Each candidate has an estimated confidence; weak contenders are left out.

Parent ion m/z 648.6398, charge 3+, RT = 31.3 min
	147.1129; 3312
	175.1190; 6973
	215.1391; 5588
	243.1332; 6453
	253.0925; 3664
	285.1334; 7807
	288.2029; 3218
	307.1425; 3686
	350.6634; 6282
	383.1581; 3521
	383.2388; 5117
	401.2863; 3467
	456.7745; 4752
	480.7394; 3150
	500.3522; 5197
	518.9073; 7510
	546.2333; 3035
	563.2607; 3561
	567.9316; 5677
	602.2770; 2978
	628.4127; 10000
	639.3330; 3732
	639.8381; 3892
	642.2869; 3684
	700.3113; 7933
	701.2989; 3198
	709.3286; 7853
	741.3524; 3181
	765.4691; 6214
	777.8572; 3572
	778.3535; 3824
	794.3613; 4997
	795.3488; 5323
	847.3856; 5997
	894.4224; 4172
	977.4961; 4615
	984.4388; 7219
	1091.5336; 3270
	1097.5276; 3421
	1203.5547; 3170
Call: LQ(deam)FHDVAGDIFHQQC(cam)K (confident, 99%)
PTMs: deamidation on Q2 and carbamidomethylation on C15 | Elemental formula: C86H126N24O26S | Calculated mass: 1942.8996 Da | Backbone bonds with an ion: 11 of 15 | Source protein: Glucose-6-phosphate 1-dehydrogenase (G6PD, P11413) | Protein's organism: Homo sapiens | Observed mass: 1942.898 Da | Residues whose order the peaks leave open: L1-Q2, A7-D9
Marked peaks: 147.1129 [y1+ +K], 307.1425 [y2+ +C(cam)], 563.2607 [y4+ +QQ], 700.3113 [y5+ +H], 350.6634 [y5++], 847.3856 [y6+ +F], 480.7394 [y7++ +I], 1203.5547 [y10+ +AGD], 602.2770 [y10++], 709.3286 [y12++ +DV], 777.8572 [y13++ +H], 518.9073 [y13+++], 567.9316 [y14+++ +F], 243.1332 [b2+ +LQ(deam)], 642.2869 [b5+ +FHD], 741.3524 [b6+ +V], 984.4388 [b9+ +AGD], 1097.5276 [b10+ +I], 546.2333 [y4-NH3+], 215.1391 [a2+], 253.0925 [internal-HD], 285.1334 [internal-FH], 778.3535 [y13++ M+1]

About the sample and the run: The sample derives from Homo sapiens. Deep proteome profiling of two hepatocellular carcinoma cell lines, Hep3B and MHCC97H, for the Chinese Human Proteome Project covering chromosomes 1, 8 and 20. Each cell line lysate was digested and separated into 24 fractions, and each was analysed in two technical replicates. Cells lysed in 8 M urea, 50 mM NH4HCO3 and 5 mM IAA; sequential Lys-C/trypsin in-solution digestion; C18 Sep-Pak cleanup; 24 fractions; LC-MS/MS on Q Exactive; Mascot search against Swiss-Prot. The sample: run type: fraction series; strain: MHCC97H; material: cells; health: hepatocellular carcinoma; method: Q Exactive, data-dependent LC-MS/MS; fraction: fraction 8. Tandem mass spectra were obtained by HCD.